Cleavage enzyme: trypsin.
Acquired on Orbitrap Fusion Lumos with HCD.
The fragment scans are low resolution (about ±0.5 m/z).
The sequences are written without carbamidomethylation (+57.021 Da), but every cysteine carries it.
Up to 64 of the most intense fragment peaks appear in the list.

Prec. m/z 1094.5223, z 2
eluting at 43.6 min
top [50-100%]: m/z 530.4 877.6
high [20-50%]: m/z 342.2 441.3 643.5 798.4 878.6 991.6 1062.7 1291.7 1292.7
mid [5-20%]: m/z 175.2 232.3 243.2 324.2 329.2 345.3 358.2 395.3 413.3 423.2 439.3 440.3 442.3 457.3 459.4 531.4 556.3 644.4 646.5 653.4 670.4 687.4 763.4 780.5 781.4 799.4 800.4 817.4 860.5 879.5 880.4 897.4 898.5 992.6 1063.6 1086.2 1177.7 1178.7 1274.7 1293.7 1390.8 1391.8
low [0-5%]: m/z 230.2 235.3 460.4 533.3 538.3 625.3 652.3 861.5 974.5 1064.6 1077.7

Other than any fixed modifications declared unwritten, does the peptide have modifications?
Yes. Modification(s): cyclisation to pyroglutamate on the N-terminus.

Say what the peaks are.
y1 +R = 175.2; y2 +G = 232.3; y3 +I = 345.3; y4 +N = 459.4; y5 +A = 530.4; y6 +I = 643.5; y7 +H = 780.5; y8 +P = 877.6; y9 +N = 991.6; y10 +A = 1062.7; y11 +D = 1177.7; y12 +N = 1291.7; y12²⁺ = 646.5; y13 +V = 1390.8; b3 +[-17.0265]-QTE = 342.2; b4 +V = 441.3; b5 +D = 556.3; b6 +N = 670.4; b7 +Q = 798.4; b8 +V = 897.4; y7-NH3 = 763.4; y8-NH3 = 860.5; y9-NH3 = 974.5; y12-NH3 = 1274.7; b3-H2O = 324.2; b4-H2O = 423.2; b5-H2O = 538.3; b6-H2O = 652.3; b6-NH3 = 653.4; a4 = 413.3; y4 iso1 = 460.4; y5 iso1 = 531.4; y6 iso1 = 644.4; b7 iso1 = 799.4; y8-NH3 iso1 = 861.5; y8 iso1 = 878.6; b8 iso1 = 898.5; y9 iso1 = 992.6; y10 iso1 = 1063.6; y11 iso1 = 1178.7; y12 iso1 = 1292.7; y13 iso1 = 1391.8

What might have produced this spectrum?
[-17.0265]-QTEVDNQVNDANPHIANIGR
Confidence: 99%

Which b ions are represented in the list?
b3, b4, b5, b6, b7 and b8.

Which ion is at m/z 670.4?
The signal at m/z 670.4 corresponds to b6, namely the first 6 residues (QTEVDN), charge 1+.

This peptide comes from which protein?
F-actin-capping protein subunit beta (A0A913X3M9), residues 210 to 229 (shared; other genes: 1).